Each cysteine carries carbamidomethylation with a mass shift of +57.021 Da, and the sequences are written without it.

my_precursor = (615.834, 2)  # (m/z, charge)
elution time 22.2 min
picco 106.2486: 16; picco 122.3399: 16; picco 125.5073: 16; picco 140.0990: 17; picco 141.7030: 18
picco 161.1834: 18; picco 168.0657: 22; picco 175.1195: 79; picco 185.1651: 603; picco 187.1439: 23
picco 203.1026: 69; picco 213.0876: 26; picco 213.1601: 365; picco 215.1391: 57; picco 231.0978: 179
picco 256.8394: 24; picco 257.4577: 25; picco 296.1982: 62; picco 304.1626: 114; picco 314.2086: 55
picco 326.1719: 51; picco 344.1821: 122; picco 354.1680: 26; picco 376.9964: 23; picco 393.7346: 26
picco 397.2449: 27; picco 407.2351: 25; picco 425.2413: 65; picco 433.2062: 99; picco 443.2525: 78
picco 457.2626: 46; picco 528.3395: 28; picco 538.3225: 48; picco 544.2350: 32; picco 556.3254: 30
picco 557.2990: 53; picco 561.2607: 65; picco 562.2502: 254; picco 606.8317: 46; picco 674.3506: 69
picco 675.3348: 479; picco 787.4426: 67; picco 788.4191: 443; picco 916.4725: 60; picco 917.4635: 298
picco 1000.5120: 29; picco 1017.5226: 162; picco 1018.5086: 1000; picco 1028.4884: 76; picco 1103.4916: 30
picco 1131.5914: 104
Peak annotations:
* 175.1195 = y1+ +R
* 304.1626 = y2+ +E
* 433.2062 = y3+ +Q[+0.9840]
* 562.2502 = y4+ +E
* 675.3348 = y5+ +L
* 788.4191 = y6+ +L
* 917.4635 = y7+ +E
* 1018.5086 = y8+ +T
* 1131.5914 = y9+ +L
* 213.1601 = b2+ +VL
* 314.2086 = b3+ +T
* 443.2525 = b4+ +E
* 544.2350 = y4-H2O+
* 557.2990 = y9-H2O++
* 296.1982 = b3-H2O+
* 425.2413 = b4-H2O+
* 538.3225 = b5-H2O+
* 185.1651 = a2+
* 606.8317 = precursor-H2O++
* 187.1439 = internal LT-CO
* 203.1026 = internal TE-CO
* 213.0876 = internal TE-H2O
* 215.1391 = internal LT
* 231.0978 = internal TE
* 326.1719 = internal LTE-H2O
* 344.1821 = internal LTE
Sequence: VLTELLEQ[+0.9840]ER - confident, 99%
Calculated monoisotopic mass: 1229.6503 Da
Share of listed intensity explained: 83%
Bond coverage: 9 of 9
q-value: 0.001
Protein match: Treacle protein (TCOF1, Q13428)
Taxon: Homo sapiens
Precursor neutral mass: 1229.653 Da

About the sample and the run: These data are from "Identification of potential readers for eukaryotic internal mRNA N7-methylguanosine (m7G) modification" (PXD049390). The material is from Homo sapiens. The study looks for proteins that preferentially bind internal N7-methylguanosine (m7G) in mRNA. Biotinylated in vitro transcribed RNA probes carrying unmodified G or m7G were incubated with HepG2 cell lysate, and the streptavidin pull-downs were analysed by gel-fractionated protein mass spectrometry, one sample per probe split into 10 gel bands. Experimental condition: strain: HepG2; material: cell lysate; extract: biotinylated RNA probe streptavidin pull-down; fraction: gel band 01. Proteins were digested with trypsin. Instrument = Orbitrap Fusion Lumos.